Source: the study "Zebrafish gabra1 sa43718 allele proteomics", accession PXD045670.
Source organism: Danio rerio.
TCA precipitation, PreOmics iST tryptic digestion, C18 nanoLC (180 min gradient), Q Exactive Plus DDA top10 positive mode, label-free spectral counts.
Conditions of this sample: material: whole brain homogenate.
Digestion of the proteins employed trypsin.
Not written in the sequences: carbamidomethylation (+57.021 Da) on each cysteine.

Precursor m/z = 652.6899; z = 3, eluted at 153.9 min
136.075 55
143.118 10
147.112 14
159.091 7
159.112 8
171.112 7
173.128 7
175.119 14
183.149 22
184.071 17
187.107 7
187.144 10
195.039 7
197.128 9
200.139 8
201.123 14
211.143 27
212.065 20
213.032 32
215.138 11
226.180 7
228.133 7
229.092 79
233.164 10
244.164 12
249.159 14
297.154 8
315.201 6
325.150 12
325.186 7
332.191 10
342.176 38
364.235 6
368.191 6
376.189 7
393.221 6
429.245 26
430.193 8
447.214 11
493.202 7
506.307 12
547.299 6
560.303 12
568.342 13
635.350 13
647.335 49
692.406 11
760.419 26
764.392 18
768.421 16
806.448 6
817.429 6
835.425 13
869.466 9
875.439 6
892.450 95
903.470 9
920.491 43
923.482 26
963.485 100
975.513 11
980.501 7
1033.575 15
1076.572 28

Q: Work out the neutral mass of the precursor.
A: Taking the proton mass 1.00728 off the m/z and then multiplying by 3 gives 1955.048 Da.

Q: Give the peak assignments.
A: y1 (147.112), y3 (332.191), y4 (447.214), y5 (560.303), y6 (647.335), y7 (760.419), y8 (923.482), y10++ (547.299), b3 (364.235), b7 (692.406), b8 (806.448), b10 (920.491), b11 (1033.575), y2-H2O (200.139), y2-NH3 (201.123), y4-NH3 (430.193), b10-NH3 (903.470), internal GGI (228.133), imm(Y) (136.075)

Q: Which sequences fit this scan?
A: ILHATGVNGGIYLSIDNAK (confidence 99%)
Apparently also in the isolation window: NNLAGAEELFAR/2 at m/z 652.83, with y1 (175.119), b2 (229.092), b3 (342.176), y3 (393.221), y4 (506.307), y5 (635.350), y6 (764.392), y7 (835.425), y8 (892.450), y9 (963.485), y10 (1076.572)